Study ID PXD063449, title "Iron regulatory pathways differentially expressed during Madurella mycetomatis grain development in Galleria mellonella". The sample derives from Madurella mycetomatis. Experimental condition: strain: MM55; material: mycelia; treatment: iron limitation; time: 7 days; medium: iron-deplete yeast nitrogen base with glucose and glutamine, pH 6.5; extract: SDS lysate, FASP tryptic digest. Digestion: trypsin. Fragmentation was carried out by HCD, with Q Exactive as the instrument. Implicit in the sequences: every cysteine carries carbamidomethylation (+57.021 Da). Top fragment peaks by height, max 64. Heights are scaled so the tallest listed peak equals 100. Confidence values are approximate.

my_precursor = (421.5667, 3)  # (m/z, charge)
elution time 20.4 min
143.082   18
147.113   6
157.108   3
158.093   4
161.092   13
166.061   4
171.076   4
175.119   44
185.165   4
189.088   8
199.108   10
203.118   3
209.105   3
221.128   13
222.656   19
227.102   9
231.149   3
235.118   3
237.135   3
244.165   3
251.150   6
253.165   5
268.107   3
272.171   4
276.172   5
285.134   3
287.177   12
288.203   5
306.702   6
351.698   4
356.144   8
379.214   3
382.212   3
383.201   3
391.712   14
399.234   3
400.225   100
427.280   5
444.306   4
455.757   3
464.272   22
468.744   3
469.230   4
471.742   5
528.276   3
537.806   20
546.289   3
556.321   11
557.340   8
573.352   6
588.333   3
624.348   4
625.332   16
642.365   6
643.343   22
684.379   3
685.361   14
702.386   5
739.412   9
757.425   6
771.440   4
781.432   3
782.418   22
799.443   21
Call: STFKPEELRR - firm
Mods: none | Molecular formula: C55H91N17O17 | Monoisotopic mass: 1261.6779 Da | Error: +0.3 ppm | Explained intensity: 71% | Bonds covered: 8 of 9 | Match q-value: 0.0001 | Organism: Madurella mycetomatis | Measured neutral mass: 1261.678 Da
Ion assignments:
143.082   18 [n/a]
147.113   6 [n/a]
157.108   3 [y1-H2O]
158.093   4 [y1-NH3]
161.092   13 [a2]
166.061   4 [n/a]
171.076   4 [b2-H2O]
175.119   44 [y1]
185.165   4 [n/a]
189.088   8 [b2]
199.108   10 [PE-CO internal]
203.118   3 [n/a]
209.105   3 [n/a]
221.128   13 [n/a]
222.656   19 [y3^2+]
227.102   9 [PE internal]
231.149   3 [n/a]
235.118   3 [n/a]
237.135   3 [n/a]
244.165   3 [n/a]
251.150   6 [n/a]
253.165   5 [n/a]
268.107   3 [n/a]
272.171   4 [n/a]
276.172   5 [FK internal]
285.134   3 [n/a]
287.177   12 [y4^2+]
288.203   5 [n/a]
306.702   6 [n/a]
351.698   4 [y5^2+]
356.144   8 [PEE internal]
379.214   3 [n/a]
382.212   3 [n/a]
383.201   3 [n/a]
391.712   14 [y6-NH3^2+]
399.234   3 [ELR internal]
400.225   100 [y6^2+]
427.280   5 [y3-NH3]
444.306   4 [y3]
455.757   3 [y7-NH3^2+]
464.272   22 [y7^2+]
468.744   3 [n/a]
469.230   4 [PEEL internal]
471.742   5 [n/a]
528.276   3 [EELR internal]
537.806   20 [y8^2+]
546.289   3 [n/a]
556.321   11 [y4-NH3]
557.340   8 [n/a]
573.352   6 [y4]
588.333   3 [y9^2+]
624.348   4 [n/a]
625.332   16 [PEELR internal]
642.365   6 [n/a]
643.343   22 [n/a]
684.379   3 [y5-H2O]
685.361   14 [y5-NH3]
702.386   5 [y5]
739.412   9 [n/a]
757.425   6 [n/a]
771.440   4 [n/a]
781.432   3 [y6-H2O]
782.418   22 [y6-NH3]
799.443   21 [y6]